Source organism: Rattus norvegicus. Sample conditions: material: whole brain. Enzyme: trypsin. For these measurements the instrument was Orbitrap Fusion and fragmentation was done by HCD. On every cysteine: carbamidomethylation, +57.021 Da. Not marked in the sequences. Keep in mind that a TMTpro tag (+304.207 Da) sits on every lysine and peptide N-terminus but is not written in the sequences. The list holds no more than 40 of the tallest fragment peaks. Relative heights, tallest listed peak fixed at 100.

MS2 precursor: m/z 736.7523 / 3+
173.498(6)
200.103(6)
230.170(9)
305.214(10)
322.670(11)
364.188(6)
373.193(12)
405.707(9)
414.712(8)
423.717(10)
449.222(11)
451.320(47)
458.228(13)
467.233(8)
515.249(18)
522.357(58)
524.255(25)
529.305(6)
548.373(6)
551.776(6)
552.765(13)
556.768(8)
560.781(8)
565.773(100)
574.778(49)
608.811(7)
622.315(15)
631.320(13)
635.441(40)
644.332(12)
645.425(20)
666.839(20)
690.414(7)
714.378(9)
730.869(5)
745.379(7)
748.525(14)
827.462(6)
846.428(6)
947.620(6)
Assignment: SHDTTSNTLAQLLAK
ID confidence: firm, 99%
PTMs: only the fixed ones
Molecular formula: C83[13C]14H164N22[15N]4O31
Calculated monoisotopic mass: 2207.2407 Da
Precursor error: -2.5 ppm
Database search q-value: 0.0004
Protein match: Caveolae-associated protein 3 (Cavin3, Q9Z1H9)
Species: Rattus norvegicus
Precursor neutral mass: 2207.235 Da
Stretches of unproven order: S1-H2
Annotation:
- 451.320: y1
- 522.357: y2
- 635.441: y3
- 748.525: y4
- 947.620: y6
- 529.305: b2
- 644.332: b3
- 322.670: b3++
- 745.379: b4
- 373.193: b4++
- 846.428: b5
- 423.717: b5++
- 467.233: b6++
- 524.255: b7++
- 574.778: b8++
- 631.320: b9++
- 666.839: b10++
- 730.869: b11++
- 364.188: b4-H2O++
- 414.712: b5-H2O++
- 458.228: b6-H2O++
- 515.249: b7-H2O++
- 565.773: b8-H2O++
- 622.315: b9-H2O++
- 200.103: int(AQ)
- 305.214: whole tag